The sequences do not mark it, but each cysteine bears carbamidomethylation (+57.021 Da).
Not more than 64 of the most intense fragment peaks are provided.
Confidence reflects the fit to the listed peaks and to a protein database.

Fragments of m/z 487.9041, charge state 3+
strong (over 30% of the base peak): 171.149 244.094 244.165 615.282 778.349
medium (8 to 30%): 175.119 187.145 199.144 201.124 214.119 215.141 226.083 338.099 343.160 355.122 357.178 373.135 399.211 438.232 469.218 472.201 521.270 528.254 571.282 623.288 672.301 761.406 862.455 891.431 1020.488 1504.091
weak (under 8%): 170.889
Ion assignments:
y(1) +R	175.119
y(3) +SH	399.211
y(4) +E	528.254
y(5) +S	615.282
y(6) +Y	778.349
y(7) +I	891.431
b(2) +VV	199.144
a(2)	171.149
int. EN-H2O	226.083
int. EN	244.094
int. VEN	343.160
int. NEI	357.178
int. ENE	373.135
int. VENE	472.201
Peptide call: VVENEIYSESHR (very high, 99%)
PTMs: none; Elemental formula: C62H96N18O23; Intensity explained: 63%; Backbone bonds with an ion: 7 of 11; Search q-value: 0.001; Protein: RCC1-like G exchanging factor-like protein (RCC1L, Q96I51); Protein positions: 210-221; Species: Homo sapiens; Residues whose order the peaks leave open: E3-E5, S10-H11

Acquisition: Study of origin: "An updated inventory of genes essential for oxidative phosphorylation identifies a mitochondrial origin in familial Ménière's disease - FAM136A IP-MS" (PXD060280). The sample comes from Homo sapiens. Digestion protease: trypsin. Instrument and fragmentation method: Orbitrap Exploris 480, HCD.